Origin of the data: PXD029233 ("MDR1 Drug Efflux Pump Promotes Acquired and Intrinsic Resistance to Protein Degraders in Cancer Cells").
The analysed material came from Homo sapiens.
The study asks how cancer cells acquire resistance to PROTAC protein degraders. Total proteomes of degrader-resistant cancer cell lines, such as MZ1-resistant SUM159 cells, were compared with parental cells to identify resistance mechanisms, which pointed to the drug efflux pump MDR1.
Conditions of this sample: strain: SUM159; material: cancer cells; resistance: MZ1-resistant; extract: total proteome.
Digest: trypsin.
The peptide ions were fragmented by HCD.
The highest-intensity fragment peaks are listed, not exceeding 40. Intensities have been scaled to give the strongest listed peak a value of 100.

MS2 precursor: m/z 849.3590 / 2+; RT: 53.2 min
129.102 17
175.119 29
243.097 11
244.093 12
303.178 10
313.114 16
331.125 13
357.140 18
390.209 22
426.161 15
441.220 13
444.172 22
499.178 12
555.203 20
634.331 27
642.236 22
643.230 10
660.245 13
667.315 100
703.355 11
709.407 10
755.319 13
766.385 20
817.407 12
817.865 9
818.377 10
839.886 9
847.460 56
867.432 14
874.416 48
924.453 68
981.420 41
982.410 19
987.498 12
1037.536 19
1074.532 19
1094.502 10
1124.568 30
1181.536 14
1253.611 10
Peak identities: no assignments
Best match: unassigned